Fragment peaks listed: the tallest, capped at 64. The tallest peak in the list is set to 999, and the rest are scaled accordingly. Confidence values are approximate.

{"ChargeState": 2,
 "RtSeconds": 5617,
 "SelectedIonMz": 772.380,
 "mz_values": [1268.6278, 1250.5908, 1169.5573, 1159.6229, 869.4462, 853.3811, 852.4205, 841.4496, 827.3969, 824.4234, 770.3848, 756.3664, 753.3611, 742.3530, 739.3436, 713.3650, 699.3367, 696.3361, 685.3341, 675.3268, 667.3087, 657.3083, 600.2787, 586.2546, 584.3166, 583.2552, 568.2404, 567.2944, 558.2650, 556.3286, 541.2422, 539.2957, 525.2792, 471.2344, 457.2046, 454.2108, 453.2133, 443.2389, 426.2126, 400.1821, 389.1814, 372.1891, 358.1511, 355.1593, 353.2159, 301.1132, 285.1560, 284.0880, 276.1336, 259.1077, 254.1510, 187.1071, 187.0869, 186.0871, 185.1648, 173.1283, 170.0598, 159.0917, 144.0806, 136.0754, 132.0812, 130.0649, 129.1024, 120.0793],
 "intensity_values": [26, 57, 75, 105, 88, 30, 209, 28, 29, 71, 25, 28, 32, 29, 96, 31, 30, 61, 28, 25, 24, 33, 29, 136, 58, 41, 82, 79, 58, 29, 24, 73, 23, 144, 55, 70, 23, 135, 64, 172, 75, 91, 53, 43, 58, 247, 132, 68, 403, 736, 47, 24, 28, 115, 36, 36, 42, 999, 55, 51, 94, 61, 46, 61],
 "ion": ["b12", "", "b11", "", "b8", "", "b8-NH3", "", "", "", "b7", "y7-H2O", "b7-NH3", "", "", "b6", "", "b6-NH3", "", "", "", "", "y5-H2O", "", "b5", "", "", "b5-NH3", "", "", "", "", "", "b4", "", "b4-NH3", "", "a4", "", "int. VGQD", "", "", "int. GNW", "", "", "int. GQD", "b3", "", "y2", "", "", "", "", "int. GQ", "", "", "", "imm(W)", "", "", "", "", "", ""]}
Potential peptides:
1. LGNWIEGVGQDVWA (confident, 99%)
Mods: none; Molecular formula: C71H102N18O21; Explained intensity: 53%; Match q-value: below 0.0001; Protein match: PCI domain-containing protein (SMACR_03510, A0A8S8ZHX5); Position in protein: 368-381; Organism: Sordaria macrospora; Order not shown by the fragments: L1-N3, G9-D11, W13-A14

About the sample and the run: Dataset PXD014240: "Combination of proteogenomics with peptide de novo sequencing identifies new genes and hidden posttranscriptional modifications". The sample comes from Sordaria macrospora. Experimental condition: strain: R19027 (wild type); genotype: wild type; genome: PRJNA391581; material: mycelium; time: 7 days; medium: BMM liquid medium; method: trypsin digestion, pH 8. The proteins were cleaved with trypsin.